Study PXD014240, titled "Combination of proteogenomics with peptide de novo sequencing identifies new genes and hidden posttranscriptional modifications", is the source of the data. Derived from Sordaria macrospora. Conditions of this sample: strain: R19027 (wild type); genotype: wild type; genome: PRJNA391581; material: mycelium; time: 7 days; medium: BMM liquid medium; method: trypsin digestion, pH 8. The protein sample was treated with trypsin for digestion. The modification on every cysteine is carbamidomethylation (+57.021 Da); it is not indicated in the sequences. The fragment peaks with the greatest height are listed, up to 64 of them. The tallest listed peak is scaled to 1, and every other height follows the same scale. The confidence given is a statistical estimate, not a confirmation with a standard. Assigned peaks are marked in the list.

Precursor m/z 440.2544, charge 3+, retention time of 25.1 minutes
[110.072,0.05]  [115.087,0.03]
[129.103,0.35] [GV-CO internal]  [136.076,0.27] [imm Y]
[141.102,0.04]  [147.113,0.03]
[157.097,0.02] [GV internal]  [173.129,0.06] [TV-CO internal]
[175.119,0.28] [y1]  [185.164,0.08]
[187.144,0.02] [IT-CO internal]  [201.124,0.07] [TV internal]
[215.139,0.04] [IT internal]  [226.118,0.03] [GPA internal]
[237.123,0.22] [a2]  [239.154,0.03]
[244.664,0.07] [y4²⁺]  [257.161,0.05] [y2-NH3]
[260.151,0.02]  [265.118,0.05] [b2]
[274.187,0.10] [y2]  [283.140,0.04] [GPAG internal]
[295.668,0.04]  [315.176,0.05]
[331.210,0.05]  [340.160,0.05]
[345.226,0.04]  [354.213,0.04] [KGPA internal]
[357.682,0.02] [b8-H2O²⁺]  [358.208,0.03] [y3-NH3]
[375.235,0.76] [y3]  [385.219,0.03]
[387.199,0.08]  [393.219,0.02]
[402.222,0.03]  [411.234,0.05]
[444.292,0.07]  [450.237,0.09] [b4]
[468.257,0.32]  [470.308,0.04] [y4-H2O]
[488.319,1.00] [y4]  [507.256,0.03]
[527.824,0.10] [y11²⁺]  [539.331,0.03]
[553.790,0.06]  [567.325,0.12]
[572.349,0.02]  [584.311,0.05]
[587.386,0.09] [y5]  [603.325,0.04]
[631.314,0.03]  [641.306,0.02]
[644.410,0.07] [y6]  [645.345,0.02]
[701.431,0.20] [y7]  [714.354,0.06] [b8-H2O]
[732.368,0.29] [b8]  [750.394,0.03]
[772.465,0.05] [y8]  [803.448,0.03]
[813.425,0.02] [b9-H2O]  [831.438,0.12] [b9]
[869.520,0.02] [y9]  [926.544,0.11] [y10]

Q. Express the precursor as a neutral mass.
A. 1317.741 Da = 3 × (m/z − 1.00728).

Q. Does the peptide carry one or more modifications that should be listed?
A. No, nothing to report.

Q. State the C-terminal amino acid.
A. Arginine (R).

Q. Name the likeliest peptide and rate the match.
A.
1. TYKGPAGGVITVR, 99%

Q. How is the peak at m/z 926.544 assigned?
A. Ion: y10. m/z: 926.544. Corresponds to the last 10 residues (GPAGGVITVR), charge 1+.

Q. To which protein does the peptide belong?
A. Fatty acid synthase subunit beta (SMACR_00840, A0A8S8ZKQ6), residues 847 to 859.

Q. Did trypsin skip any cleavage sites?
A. Yes; the enzyme missed 1, after K3.